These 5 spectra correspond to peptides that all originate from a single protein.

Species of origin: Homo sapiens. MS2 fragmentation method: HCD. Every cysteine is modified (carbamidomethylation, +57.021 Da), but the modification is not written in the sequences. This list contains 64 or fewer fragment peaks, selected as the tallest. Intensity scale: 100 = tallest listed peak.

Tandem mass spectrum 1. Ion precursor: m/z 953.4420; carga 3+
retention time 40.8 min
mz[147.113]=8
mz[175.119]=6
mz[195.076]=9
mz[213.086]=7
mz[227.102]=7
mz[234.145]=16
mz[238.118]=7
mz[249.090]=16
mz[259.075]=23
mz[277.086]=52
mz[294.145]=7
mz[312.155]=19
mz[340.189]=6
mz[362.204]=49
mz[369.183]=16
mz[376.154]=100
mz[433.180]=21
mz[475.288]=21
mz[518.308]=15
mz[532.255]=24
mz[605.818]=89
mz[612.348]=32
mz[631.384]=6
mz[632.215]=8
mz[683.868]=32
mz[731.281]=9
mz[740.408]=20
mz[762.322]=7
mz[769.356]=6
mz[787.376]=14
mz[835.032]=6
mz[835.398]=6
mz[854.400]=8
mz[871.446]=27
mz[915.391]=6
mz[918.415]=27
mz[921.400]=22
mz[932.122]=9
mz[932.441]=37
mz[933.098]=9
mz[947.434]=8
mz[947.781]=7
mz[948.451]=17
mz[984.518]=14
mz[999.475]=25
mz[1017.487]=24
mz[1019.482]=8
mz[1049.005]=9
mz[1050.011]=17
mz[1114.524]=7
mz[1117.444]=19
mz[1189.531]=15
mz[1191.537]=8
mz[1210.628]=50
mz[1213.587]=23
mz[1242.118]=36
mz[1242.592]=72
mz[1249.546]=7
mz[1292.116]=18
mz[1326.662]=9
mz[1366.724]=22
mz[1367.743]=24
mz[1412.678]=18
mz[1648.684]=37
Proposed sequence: RM(+15.99)EVGPTMVGDEQSDPELMQHLGASK - secure
What each peak is:
mz[147.113]=8 = y1
mz[175.119]=6 = none
mz[195.076]=9 = none
mz[213.086]=7 = internal DP
mz[227.102]=7 = internal PE
mz[234.145]=16 = y2
mz[238.118]=7 = none
mz[249.090]=16 = internal M(+15.99)E-CO
mz[259.075]=23 = internal M(+15.99)E-H2O
mz[277.086]=52 = internal M(+15.99)E
mz[294.145]=7 = none
mz[312.155]=19 = none
mz[340.189]=6 = internal PEL
mz[362.204]=49 = y4
mz[369.183]=16 = none
mz[376.154]=100 = internal M(+15.99)EV
mz[433.180]=21 = none
mz[475.288]=21 = y5
mz[518.308]=15 = none
mz[532.255]=24 = b4
mz[605.818]=89 = y11++
mz[612.348]=32 = y6
mz[631.384]=6 = none
mz[632.215]=8 = none
mz[683.868]=32 = none
mz[731.281]=9 = none
mz[740.408]=20 = y7
mz[762.322]=7 = none
mz[769.356]=6 = none
mz[787.376]=14 = b7
mz[835.032]=6 = none
mz[835.398]=6 = y15++
mz[854.400]=8 = none
mz[871.446]=27 = y8
mz[915.391]=6 = none
mz[918.415]=27 = b8
mz[921.400]=22 = none
mz[932.122]=9 = none
mz[932.441]=37 = none
mz[933.098]=9 = none
mz[947.434]=8 = precursor-H2O+++
mz[947.781]=7 = none
mz[948.451]=17 = none
mz[984.518]=14 = y9
mz[999.475]=25 = b9-H2O
mz[1017.487]=24 = b9
mz[1019.482]=8 = none
mz[1049.005]=9 = none
mz[1050.011]=17 = none
mz[1114.524]=7 = none
mz[1117.444]=19 = none
mz[1189.531]=15 = b11
mz[1191.537]=8 = none
mz[1210.628]=50 = y11
mz[1213.587]=23 = y23++
mz[1242.118]=36 = none
mz[1242.592]=72 = none
mz[1249.546]=7 = none
mz[1292.116]=18 = none
mz[1326.662]=9 = none
mz[1366.724]=22 = none
mz[1367.743]=24 = none
mz[1412.678]=18 = y13
mz[1648.684]=37 = b15

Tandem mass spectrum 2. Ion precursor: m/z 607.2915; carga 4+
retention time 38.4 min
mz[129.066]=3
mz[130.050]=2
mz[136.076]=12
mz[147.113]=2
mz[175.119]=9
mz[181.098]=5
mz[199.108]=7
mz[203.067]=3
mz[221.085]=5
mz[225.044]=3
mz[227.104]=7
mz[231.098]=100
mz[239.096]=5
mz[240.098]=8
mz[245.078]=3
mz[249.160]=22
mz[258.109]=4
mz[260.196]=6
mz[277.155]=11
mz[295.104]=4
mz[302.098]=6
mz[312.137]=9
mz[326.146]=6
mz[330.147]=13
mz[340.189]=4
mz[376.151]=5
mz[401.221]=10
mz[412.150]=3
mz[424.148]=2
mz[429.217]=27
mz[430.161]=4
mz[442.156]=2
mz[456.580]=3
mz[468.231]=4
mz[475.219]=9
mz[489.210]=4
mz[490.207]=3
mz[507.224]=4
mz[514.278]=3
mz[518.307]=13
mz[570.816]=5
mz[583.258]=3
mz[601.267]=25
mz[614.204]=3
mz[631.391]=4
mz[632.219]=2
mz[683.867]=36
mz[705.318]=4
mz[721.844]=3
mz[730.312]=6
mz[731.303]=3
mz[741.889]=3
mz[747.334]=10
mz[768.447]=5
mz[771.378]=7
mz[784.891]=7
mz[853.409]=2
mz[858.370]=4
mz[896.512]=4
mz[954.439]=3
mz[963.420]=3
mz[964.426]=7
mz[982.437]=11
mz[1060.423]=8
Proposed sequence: PTMVGDEQSDPELMQHLGASKR - secure
What each peak is:
mz[129.066]=3 = none
mz[130.050]=2 = none
mz[136.076]=12 = none
mz[147.113]=2 = none
mz[175.119]=9 = y1
mz[181.098]=5 = b2-H2O
mz[199.108]=7 = b2
mz[203.067]=3 = none
mz[221.085]=5 = none
mz[225.044]=3 = none
mz[227.104]=7 = none
mz[231.098]=100 = none
mz[239.096]=5 = none
mz[240.098]=8 = none
mz[245.078]=3 = none
mz[249.160]=22 = none
mz[258.109]=4 = none
mz[260.196]=6 = none
mz[277.155]=11 = none
mz[295.104]=4 = none
mz[302.098]=6 = internal GDE
mz[312.137]=9 = b3-H2O
mz[326.146]=6 = none
mz[330.147]=13 = b3
mz[340.189]=4 = internal PEL
mz[376.151]=5 = none
mz[401.221]=10 = a4
mz[412.150]=3 = none
mz[424.148]=2 = none
mz[429.217]=27 = b4
mz[430.161]=4 = internal GDEQ
mz[442.156]=2 = none
mz[456.580]=3 = none
mz[468.231]=4 = b5-H2O
mz[475.219]=9 = none
mz[489.210]=4 = none
mz[490.207]=3 = none
mz[507.224]=4 = none
mz[514.278]=3 = y9++
mz[518.307]=13 = y5
mz[570.816]=5 = y10++
mz[583.258]=3 = b6-H2O
mz[601.267]=25 = b6
mz[614.204]=3 = none
mz[631.391]=4 = y6
mz[632.219]=2 = none
mz[683.867]=36 = y12++
mz[705.318]=4 = none
mz[721.844]=3 = none
mz[730.312]=6 = b7
mz[731.303]=3 = none
mz[741.889]=3 = none
mz[747.334]=10 = none
mz[768.447]=5 = y7
mz[771.378]=7 = none
mz[784.891]=7 = y14++
mz[853.409]=2 = none
mz[858.370]=4 = b8
mz[896.512]=4 = y8
mz[954.439]=3 = none
mz[963.420]=3 = none
mz[964.426]=7 = none
mz[982.437]=11 = none
mz[1060.423]=8 = b10

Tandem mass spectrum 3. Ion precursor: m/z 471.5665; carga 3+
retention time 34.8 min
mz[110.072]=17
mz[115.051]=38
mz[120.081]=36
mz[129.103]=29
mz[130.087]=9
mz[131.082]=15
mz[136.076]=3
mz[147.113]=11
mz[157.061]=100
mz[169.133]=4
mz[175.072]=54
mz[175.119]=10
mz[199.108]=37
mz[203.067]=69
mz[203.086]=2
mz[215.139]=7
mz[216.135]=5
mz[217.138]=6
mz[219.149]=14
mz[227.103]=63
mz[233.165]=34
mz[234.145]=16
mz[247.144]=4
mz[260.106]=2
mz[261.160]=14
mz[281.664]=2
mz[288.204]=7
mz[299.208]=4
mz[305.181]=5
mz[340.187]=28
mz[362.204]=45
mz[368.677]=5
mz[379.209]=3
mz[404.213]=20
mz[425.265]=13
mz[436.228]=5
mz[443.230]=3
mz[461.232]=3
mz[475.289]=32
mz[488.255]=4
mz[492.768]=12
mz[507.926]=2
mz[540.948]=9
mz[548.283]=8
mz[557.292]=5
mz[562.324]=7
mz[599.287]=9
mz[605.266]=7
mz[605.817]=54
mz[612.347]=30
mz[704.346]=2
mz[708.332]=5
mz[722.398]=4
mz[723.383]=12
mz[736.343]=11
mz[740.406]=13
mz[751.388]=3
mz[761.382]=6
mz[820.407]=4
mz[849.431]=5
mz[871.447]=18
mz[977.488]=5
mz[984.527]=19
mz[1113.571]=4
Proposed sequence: SDPELMQHLGASK - secure
What each peak is:
mz[110.072]=17 = imm H
mz[115.051]=38 = none
mz[120.081]=36 = none
mz[129.103]=29 = y1-H2O
mz[130.087]=9 = y1-NH3
mz[131.082]=15 = none
mz[136.076]=3 = none
mz[147.113]=11 = y1
mz[157.061]=100 = none
mz[169.133]=4 = none
mz[175.072]=54 = a2
mz[175.119]=10 = none
mz[199.108]=37 = internal PE-CO
mz[203.067]=69 = b2
mz[203.086]=2 = none
mz[215.139]=7 = none
mz[216.135]=5 = y2-H2O
mz[217.138]=6 = none
mz[219.149]=14 = none
mz[227.103]=63 = internal PE
mz[233.165]=34 = none
mz[234.145]=16 = y2
mz[247.144]=4 = none
mz[260.106]=2 = internal MQ
mz[261.160]=14 = none
mz[281.664]=2 = none
mz[288.204]=7 = none
mz[299.208]=4 = none
mz[305.181]=5 = y3
mz[340.187]=28 = internal PEL
mz[362.204]=45 = y4
mz[368.677]=5 = none
mz[379.209]=3 = internal QHL
mz[404.213]=20 = y11+++
mz[425.265]=13 = none
mz[436.228]=5 = y8++
mz[443.230]=3 = none
mz[461.232]=3 = none
mz[475.289]=32 = y5
mz[488.255]=4 = none
mz[492.768]=12 = y9++
mz[507.926]=2 = none
mz[540.948]=9 = none
mz[548.283]=8 = y10-H2O++
mz[557.292]=5 = y10++
mz[562.324]=7 = none
mz[599.287]=9 = internal PELMQ
mz[605.266]=7 = none
mz[605.817]=54 = y11++
mz[612.347]=30 = y6
mz[704.346]=2 = none
mz[708.332]=5 = none
mz[722.398]=4 = y7-H2O
mz[723.383]=12 = y7-NH3
mz[736.343]=11 = internal PELMQH
mz[740.406]=13 = y7
mz[751.388]=3 = none
mz[761.382]=6 = none
mz[820.407]=4 = none
mz[849.431]=5 = none
mz[871.447]=18 = y8
mz[977.488]=5 = none
mz[984.527]=19 = y9
mz[1113.571]=4 = y10

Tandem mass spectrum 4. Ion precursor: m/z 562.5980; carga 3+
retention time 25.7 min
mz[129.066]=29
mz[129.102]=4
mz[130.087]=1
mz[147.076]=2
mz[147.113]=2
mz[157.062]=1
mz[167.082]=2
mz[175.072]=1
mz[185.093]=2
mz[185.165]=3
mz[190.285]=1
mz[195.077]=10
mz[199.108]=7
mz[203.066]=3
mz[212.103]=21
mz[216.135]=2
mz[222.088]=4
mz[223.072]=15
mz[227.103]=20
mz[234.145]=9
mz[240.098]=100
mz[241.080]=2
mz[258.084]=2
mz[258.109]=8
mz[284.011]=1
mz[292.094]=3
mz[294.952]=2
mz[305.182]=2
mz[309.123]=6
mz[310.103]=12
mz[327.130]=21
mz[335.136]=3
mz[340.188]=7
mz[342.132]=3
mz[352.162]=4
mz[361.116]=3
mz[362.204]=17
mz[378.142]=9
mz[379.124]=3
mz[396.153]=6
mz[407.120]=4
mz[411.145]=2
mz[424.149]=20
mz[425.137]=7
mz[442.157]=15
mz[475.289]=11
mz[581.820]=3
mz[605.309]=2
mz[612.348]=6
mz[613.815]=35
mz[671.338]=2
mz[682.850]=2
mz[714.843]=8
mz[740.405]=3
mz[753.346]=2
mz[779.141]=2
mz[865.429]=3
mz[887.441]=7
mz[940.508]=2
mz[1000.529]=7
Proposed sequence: EQSDPELM(+15.99)QHLGASK - secure
What each peak is:
mz[129.066]=29 = internal GA
mz[129.102]=4 = y1-H2O
mz[130.087]=1 = y1-NH3
mz[147.076]=2 = none
mz[147.113]=2 = y1
mz[157.062]=1 = none
mz[167.082]=2 = none
mz[175.072]=1 = internal SD-CO
mz[185.093]=2 = none
mz[185.165]=3 = none
mz[190.285]=1 = none
mz[195.077]=10 = none
mz[199.108]=7 = internal PE-CO
mz[203.066]=3 = internal SD
mz[212.103]=21 = none
mz[216.135]=2 = y2-H2O
mz[222.088]=4 = none
mz[223.072]=15 = none
mz[227.103]=20 = internal PE
mz[234.145]=9 = y2
mz[240.098]=100 = b2-H2O
mz[241.080]=2 = b2-NH3
mz[258.084]=2 = none
mz[258.109]=8 = b2
mz[284.011]=1 = none
mz[292.094]=3 = none
mz[294.952]=2 = none
mz[305.182]=2 = y3
mz[309.123]=6 = none
mz[310.103]=12 = none
mz[327.130]=21 = b3-H2O
mz[335.136]=3 = none
mz[340.188]=7 = internal PEL
mz[342.132]=3 = internal DPE
mz[352.162]=4 = none
mz[361.116]=3 = none
mz[362.204]=17 = y4
mz[378.142]=9 = none
mz[379.124]=3 = none
mz[396.153]=6 = none
mz[407.120]=4 = none
mz[411.145]=2 = none
mz[424.149]=20 = none
mz[425.137]=7 = none
mz[442.157]=15 = b4-H2O
mz[475.289]=11 = y5
mz[581.820]=3 = y11-CH4SO++
mz[605.309]=2 = none
mz[612.348]=6 = y6
mz[613.815]=35 = y11++
mz[671.338]=2 = none
mz[682.850]=2 = y13-CH4SO++
mz[714.843]=8 = y13++
mz[740.405]=3 = y7
mz[753.346]=2 = none
mz[779.141]=2 = none
mz[865.429]=3 = none
mz[887.441]=7 = y8
mz[940.508]=2 = none
mz[1000.529]=7 = y9

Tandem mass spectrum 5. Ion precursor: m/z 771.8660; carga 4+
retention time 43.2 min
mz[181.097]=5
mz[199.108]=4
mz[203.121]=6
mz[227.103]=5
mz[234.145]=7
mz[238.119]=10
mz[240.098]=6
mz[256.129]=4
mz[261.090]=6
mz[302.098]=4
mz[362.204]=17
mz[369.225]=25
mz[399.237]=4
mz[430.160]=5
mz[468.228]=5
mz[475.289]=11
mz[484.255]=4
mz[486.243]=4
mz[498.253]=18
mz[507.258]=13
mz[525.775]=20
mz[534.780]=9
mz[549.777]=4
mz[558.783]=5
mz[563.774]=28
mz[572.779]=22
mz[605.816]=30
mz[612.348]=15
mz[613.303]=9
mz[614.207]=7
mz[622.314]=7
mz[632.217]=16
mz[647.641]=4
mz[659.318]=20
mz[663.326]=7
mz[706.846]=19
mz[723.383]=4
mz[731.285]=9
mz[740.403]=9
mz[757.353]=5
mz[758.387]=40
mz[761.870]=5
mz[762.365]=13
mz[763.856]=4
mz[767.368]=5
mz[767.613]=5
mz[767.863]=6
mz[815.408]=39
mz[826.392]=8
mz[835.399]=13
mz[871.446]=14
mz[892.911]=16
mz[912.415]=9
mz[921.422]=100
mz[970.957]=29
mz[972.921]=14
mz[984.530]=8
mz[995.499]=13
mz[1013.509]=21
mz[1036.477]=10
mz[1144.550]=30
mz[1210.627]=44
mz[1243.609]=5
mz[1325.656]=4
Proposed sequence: Q(+0.98)IRMEVGPTMVGDEQSDPELMQHLGASK - secure
What each peak is:
mz[181.097]=5 = internal PT-H2O
mz[199.108]=4 = internal PT
mz[203.121]=6 = none
mz[227.103]=5 = internal PE
mz[234.145]=7 = y2
mz[238.119]=10 = internal GPT-H2O
mz[240.098]=6 = none
mz[256.129]=4 = internal GPT
mz[261.090]=6 = internal ME
mz[302.098]=4 = internal GDE
mz[362.204]=17 = y4
mz[369.225]=25 = none
mz[399.237]=4 = b3
mz[430.160]=5 = internal GDEQ
mz[468.228]=5 = none
mz[475.289]=11 = y5
mz[484.255]=4 = y9-NH3++
mz[486.243]=4 = none
mz[498.253]=18 = b9-H2O++
mz[507.258]=13 = b9++
mz[525.775]=20 = none
mz[534.780]=9 = none
mz[549.777]=4 = none
mz[558.783]=5 = none
mz[563.774]=28 = b10-H2O++
mz[572.779]=22 = b10++
mz[605.816]=30 = y11++
mz[612.348]=15 = y6
mz[613.303]=9 = b11-H2O++
mz[614.207]=7 = none
mz[622.314]=7 = b11++
mz[632.217]=16 = none
mz[647.641]=4 = y18+++
mz[659.318]=20 = b5
mz[663.326]=7 = y12++
mz[706.846]=19 = y13++
mz[723.383]=4 = y7-NH3
mz[731.285]=9 = none
mz[740.403]=9 = y7
mz[757.353]=5 = y21+++
mz[758.387]=40 = b6
mz[761.870]=5 = y14-H2O++
mz[762.365]=13 = y14-NH3++
mz[763.856]=4 = b14-H2O++
mz[767.368]=5 = precursor-H2O++++
mz[767.613]=5 = precursor-NH3++++
mz[767.863]=6 = precursor-NH3++++ isotope
mz[815.408]=39 = b7
mz[826.392]=8 = y15-H2O++
mz[835.399]=13 = y15++
mz[871.446]=14 = y8
mz[892.911]=16 = y16++
mz[912.415]=9 = y17-H2O++
mz[921.422]=100 = y17++
mz[970.957]=29 = y18++
mz[972.921]=14 = none
mz[984.530]=8 = y9
mz[995.499]=13 = b9-H2O
mz[1013.509]=21 = b9
mz[1036.477]=10 = y19++
mz[1144.550]=30 = b10
mz[1210.627]=44 = y11
mz[1243.609]=5 = b11
mz[1325.656]=4 = y12

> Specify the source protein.
GTP cyclohydrolase 1 feedback regulatory protein (GCHFR, P30047).

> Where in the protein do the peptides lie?
QIRMEVGPTMVGDEQSDPELMQHLGASK (9-36), RMEVGPTMVGDEQSDPELMQHLGASK (11-36), PTMVGDEQSDPELMQHLGASKR (16-37), EQSDPELMQHLGASK (22-36), SDPELMQHLGASK (24-36).

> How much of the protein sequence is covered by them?
The peptides cover 29 of the 84 residues, i.e. 35%.